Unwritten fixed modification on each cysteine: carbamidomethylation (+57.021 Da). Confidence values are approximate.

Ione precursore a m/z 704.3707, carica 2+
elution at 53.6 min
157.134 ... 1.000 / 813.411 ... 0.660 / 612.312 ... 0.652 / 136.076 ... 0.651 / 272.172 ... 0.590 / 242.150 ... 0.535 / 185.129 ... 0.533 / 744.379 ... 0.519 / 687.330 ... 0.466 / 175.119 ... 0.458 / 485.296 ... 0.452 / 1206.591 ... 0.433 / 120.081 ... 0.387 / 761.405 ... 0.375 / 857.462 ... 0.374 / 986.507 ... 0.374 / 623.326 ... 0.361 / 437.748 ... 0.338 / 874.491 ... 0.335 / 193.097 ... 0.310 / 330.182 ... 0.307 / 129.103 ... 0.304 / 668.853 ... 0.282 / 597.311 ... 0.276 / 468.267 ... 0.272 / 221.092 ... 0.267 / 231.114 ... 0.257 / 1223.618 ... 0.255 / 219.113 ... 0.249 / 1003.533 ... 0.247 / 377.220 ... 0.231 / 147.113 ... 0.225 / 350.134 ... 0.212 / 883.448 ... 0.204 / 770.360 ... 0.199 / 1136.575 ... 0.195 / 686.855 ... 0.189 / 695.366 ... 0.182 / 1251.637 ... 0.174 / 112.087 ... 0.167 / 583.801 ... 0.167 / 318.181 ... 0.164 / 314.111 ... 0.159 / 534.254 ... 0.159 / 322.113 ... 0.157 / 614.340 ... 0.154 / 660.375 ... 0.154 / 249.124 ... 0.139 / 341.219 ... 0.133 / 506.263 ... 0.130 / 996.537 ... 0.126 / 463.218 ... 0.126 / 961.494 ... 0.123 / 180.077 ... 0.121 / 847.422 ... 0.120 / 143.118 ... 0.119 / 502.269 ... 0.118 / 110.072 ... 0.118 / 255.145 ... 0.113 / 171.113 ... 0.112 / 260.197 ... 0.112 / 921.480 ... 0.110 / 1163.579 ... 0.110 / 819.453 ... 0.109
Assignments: 175.119 [y1 +R], 272.172 [y2 +P], 485.296 [y4 +GR], 614.340 [y5 +E], 761.405 [y6 +F], 874.491 [y7 +L], 437.748 [y7²⁺], 1003.533 [y8 +E], 502.269 [y8²⁺], 583.801 [y9²⁺ +Y], 1223.618 [y10 +G], 612.312 [y10²⁺], 668.853 [y11²⁺ +L], 185.129 [b2 +AL], 242.150 [b3 +G], 534.254 [b5 +YE], 1136.575 [b10], 255.145 [y2-NH3], 468.267 [y4-NH3], 597.311 [y5-NH3], 744.379 [y6-NH3], 857.462 [y7-NH3], 986.507 [y8-NH3], 1206.591 [y10-NH3], 157.134 [a2], 506.263 [a5], 695.366 [parent-H2O²⁺], 143.118 [int(LG-CO)], 171.113 [int(LG)], 193.097 [int(GY-CO)], 221.092 [int(GY)], 350.134 [int(GYE)], 463.218 [int(LGYE)], 112.087 [R-NH3 immonium], 120.081 [F immonium], 136.076 [Y immonium]
Peptide call: ALGYELFEGRPR
Estimated confidence: 0.99
Other possibilities: nothing close
Modified residues: none
Molecular formula: C64H98N18O18
Calculated mass: 1406.7306 Da
Explained intensity: 67%
Precursor neutral mass: 1406.727 Da
Stretches of unproven order: G9-R10

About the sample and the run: This sample is of Homo sapiens origin. Sample details: material: liver tissue; method: LC-MS/MS, Q Exactive HF. How were the ions fragmented? By HCD.